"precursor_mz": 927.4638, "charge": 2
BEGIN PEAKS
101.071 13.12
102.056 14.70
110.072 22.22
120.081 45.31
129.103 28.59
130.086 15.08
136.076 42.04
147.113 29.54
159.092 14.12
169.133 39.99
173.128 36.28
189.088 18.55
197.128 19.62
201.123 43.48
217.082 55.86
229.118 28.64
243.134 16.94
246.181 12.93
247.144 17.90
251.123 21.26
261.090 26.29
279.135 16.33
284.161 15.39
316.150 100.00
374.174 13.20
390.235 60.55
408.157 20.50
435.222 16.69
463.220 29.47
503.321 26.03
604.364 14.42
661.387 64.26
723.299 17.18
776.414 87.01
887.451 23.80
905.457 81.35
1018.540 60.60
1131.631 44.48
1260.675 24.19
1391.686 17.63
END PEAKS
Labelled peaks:
  102.056 imm(E)
  120.081 imm(F)
  129.103 y1-H2O
  130.086 y1-NH3
  147.113 y1
  189.088 a2
  217.082 b2
  243.134 internal EL
  246.181 y2
  247.144 internal VF
  261.090 internal ME
  316.150 b3
  374.174 internal MEL
  390.235 y4
  408.157 internal FME
  435.222 a4
  463.220 b4
  503.321 y5
  604.364 y6
  661.387 y7
  723.299 b6
  776.414 y8
  887.451 y9-H2O
  905.457 y9
  1018.540 y10
  1131.631 y11
  1260.675 y12
Proposed peptides:
* TDVFMELLEN(deam)GTIGSVK | 99%
Calculated mass: 1852.9128 Da
Share of listed intensity explained: 75%
Bond coverage: 14 of 16
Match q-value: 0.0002
Protein match: Serrate RNA effector molecule homolog (Ars2, Q9V9K7)
Taxon: Drosophila melanogaster
Neutral mass: 1852.913 Da
Stretches of unproven order: T1-D2, G14-S15

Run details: In terms of species, the sample is from Drosophila melanogaster. Proteolysis: trypsin. The mass spectrometer used was Q Exactive, with HCD as the fragmentation method.